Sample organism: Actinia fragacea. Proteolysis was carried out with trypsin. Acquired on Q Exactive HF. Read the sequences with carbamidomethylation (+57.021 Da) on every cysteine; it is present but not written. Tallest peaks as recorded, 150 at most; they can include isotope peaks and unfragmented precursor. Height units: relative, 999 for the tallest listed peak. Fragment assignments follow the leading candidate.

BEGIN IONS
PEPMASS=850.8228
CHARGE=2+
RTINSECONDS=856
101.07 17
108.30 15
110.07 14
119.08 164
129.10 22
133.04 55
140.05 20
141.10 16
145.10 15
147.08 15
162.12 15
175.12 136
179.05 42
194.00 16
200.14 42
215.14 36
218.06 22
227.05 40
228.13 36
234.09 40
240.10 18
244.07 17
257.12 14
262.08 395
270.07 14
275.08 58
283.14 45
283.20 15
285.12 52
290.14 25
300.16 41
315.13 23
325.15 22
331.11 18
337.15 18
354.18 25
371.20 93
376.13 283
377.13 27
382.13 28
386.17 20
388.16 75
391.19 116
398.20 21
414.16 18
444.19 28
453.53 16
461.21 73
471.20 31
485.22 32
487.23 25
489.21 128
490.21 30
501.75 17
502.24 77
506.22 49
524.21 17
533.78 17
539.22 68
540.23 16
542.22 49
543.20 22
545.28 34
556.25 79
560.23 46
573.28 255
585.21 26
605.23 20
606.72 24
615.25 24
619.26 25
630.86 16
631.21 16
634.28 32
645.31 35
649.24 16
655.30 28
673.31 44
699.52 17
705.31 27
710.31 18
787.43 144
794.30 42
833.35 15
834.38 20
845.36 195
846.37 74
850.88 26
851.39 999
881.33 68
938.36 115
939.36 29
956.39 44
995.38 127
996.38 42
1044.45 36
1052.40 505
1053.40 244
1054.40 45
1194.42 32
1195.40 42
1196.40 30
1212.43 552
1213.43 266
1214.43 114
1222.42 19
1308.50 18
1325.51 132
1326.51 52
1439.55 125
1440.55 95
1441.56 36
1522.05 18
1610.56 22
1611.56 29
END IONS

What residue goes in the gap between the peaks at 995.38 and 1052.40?
Observed difference: 57.02. Matching residue: glycine (G). Residue mass: 57.02.

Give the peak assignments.
| m/z | ion |
|---|---|
| 175.12 | y1 +R |
| 290.14 | y2 +D |
| 391.19 | y3 +T |
| 506.22 | y4 +D |
| 634.28 | y5 +Q |
| 794.30 | y6 +C |
| 881.33 | y7 +S |
| 938.36 | y8 +G |
| 995.38 | y9 +G |
| 1052.40 | y10 +G |
| 1212.43 | y11 +C |
| 606.72 | y11(2+) |
| 1325.51 | y12 +L |
| 1439.55 | y13 +N |
| 262.08 | b2 +TC |
| 376.13 | b3 +N |
| 489.21 | b4 +L |
| 649.24 | b5 +C |
| 1194.42 | y11-H2O |
| 1195.40 | y11-NH3 |
| 244.07 | b2-H2O |
| 471.20 | b4-H2O |
| 234.09 | a2 |
| 461.21 | a4 |
| 200.14 | int NL-CO |
| 218.06 | int CG |
| 228.13 | int NL |
| 275.08 | int CN |
| 388.16 | int CNL |
| 101.07 | imm Q |
| 133.04 | imm C(cam) |
| 377.13 | b3 13C |
| 490.21 | b4 13C |
| 939.36 | y8 13C |
| 996.38 | y9 13C |
| 1053.40 | y10 13C |
| 1054.40 | y10 13C2 |
| 1196.40 | y11-NH3 13C |
| 1213.43 | y11 13C |
| 1214.43 | y11 13C2 |
| 1326.51 | y12 13C |
| 1440.55 | y13 13C |
| 1441.56 | y13 13C2 |

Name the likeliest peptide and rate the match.
TCNLCGGGSCQDTDR
Conf.: 99%
Not ruled out: -

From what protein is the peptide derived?
Metalloendopeptidase (LOC116290999, A0A6P8HE49, Actinia tenebrosa), residues 306 to 320.

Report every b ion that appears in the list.
b2, b3, b4 and b5.